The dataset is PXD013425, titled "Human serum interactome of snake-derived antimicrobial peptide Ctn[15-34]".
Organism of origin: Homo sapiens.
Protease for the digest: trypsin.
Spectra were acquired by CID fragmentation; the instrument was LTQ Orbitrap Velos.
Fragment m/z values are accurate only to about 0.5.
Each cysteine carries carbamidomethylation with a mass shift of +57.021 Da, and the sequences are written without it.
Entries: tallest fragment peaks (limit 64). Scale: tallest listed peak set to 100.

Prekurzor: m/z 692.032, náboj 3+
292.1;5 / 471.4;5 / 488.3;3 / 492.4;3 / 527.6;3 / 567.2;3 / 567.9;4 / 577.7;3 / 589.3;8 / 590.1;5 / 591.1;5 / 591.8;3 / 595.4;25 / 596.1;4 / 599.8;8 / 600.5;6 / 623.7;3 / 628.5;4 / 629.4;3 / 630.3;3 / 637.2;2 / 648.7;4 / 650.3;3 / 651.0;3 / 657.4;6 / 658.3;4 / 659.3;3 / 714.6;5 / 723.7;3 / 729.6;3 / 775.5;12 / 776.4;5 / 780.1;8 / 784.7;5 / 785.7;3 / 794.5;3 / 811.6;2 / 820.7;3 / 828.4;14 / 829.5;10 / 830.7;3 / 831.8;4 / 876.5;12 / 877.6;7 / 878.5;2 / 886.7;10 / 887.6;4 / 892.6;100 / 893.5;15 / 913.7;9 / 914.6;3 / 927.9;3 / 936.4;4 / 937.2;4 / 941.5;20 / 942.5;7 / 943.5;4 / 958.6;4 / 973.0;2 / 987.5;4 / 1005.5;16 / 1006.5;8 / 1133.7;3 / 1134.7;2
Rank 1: GRVTGWGNLKETWTANVGK
P(correct): 99%
PTMs: none
Molecular formula: C92H144N28O27
Matched intensity: 30%
Bonds covered: 9 of 18
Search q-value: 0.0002
Protein match: Prothrombin (F2, P00734)
Location: 499-517
Order not fixed by the main ion series: G1-W6, G7-N8, A15-N16, V17-K19
Interpreted peaks: 488.3 (y5), 589.3 (y6), 657.4 (b6), 775.5 (y7), 776.4 (y7 13C), 828.4 (b8), 876.5 (y8), 877.6 (y8 13C), 886.7 (b16++), 941.5 (b9), 942.5 (b9 13C), 1005.5 (y9), 1006.5 (y9 13C), 1133.7 (y10), 1134.7 (y10 13C)